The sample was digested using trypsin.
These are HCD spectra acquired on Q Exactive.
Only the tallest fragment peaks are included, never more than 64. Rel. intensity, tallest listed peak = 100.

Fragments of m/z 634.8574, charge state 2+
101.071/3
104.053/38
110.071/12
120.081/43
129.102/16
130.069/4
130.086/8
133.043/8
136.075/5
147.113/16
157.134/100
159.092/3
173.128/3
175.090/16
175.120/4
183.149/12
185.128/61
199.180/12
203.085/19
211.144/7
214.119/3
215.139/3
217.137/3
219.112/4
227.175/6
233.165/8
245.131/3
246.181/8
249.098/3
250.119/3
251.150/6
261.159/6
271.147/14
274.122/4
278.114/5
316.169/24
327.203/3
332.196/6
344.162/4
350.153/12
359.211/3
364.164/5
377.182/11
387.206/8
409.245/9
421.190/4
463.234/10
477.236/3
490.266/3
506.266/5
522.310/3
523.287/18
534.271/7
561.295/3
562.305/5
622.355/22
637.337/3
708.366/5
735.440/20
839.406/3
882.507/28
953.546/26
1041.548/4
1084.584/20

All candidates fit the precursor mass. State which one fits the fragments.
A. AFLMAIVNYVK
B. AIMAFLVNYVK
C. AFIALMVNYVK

Result: B, AIMAFLVNYVK. b and y ions with a match: 10 for A, 13 for B and 7 for C.

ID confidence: confident
Peak labels: 104.053 [M immonium], 120.081 [F immonium], 129.102 [y1-H2O], 130.086 [y1-NH3], 136.075 [Y immonium], 147.113 [y1], 157.134 [a2], 175.090 [internal MA-CO], 185.128 [b2], 203.085 [internal MA], 214.119 [internal VN], 217.137 [internal IM-CO], 219.112 [internal AF], 233.165 [internal FL-CO], 245.131 [internal IM], 246.181 [y2], 250.119 [internal NY-CO], 261.159 [internal FL], 278.114 [internal NY], 316.169 [b3], 327.203 [internal LVN], 332.196 [internal AFL], 350.153 [internal MAF], 359.211 [a4], 377.182 [internal VNY], 387.206 [b4], 409.245 [y3], 463.234 [internal IMAF], 490.266 [internal LVNY], 506.266 [y4-NH3], 523.287 [y4], 534.271 [b5], 622.355 [y5], 735.440 [y6], 882.507 [y7], 953.546 [y8], 1084.584 [y9]